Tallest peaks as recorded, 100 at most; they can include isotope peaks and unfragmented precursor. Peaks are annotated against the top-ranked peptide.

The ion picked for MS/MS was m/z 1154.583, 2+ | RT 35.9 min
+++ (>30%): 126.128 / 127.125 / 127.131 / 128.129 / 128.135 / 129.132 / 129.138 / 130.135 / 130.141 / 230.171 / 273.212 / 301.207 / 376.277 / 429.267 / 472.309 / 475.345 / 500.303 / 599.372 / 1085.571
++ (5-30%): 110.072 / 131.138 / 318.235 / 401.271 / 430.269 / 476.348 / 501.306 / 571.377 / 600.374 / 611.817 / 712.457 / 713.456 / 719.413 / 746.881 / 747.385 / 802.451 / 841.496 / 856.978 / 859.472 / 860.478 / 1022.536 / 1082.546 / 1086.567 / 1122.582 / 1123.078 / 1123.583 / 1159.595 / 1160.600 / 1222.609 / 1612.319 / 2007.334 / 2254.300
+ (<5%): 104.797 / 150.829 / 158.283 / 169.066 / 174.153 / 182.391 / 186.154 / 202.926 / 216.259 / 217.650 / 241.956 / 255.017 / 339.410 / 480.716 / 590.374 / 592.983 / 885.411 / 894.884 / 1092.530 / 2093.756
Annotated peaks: 110.072 -> imm(H), 126.128 -> reporter, 127.125 -> reporter, 127.131 -> reporter, 128.129 -> reporter, 128.135 -> reporter, 129.132 -> reporter, 129.138 -> reporter, 130.135 -> reporter, 130.141 -> reporter, 131.138 -> reporter, 230.171 -> cleaved tag, 273.212 -> a1, 301.207 -> b1, 376.277 -> y1, 401.271 -> a2, 429.267 -> b2, 430.269 -> b2 isotope, 472.309 -> a3, 475.345 -> y2, 476.348 -> y2 isotope, 500.303 -> b3, 501.306 -> b3 isotope, 571.377 -> a4, 590.374 -> y3, 599.372 -> b4, 600.374 -> b4 isotope, 611.817 -> b9^2+, 712.457 -> b5, 713.456 -> b5 isotope, 719.413 -> y4, 802.451 -> y5-CH4SO, 841.496 -> b6, 859.472 -> y6-CH4SO, 860.478 -> y6-CH4SO isotope, 1022.536 -> y7-CH4SO, 1085.571 -> b8, 1086.567 -> b8 isotope, 1122.582 -> precursor-CH4SO^2+, 1123.078 -> precursor-CH4SO^2+ isotope, 1123.583 -> precursor-CH4SO^2+ 2nd isotope, 1159.595 -> y8-CH4SO, 1160.600 -> y8-CH4SO isotope
Suggested sequence: [TMT6plex]-AQAVLEEDHYGM[Oxidation]EDVK[TMT6plex] [confident, 99%]
Formula: C94[13C]8H160N22[15N]2O34S
Explained intensity: 90%
Backbone bonds with an ion: 12 of 15
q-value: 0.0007
Organism: Mus musculus
Neutral mass: 2307.151 Da
Order not fixed by the main ion series: E7-D8, Y10-M12

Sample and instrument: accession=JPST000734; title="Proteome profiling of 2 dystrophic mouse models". The sample under study is from Mus musculus. The sample: strain: C57BL/6 background; material: tibialis anterior muscle; health: mixed: healthy and Duchenne muscular dystrophy models; multiplexed genotypes: wild type, mdx, mdx52 (3 mice each); fraction: IEF fraction 29. Proteolysis: trypsin. The instrument was Q Exactive, and the fragmentation method was HCD.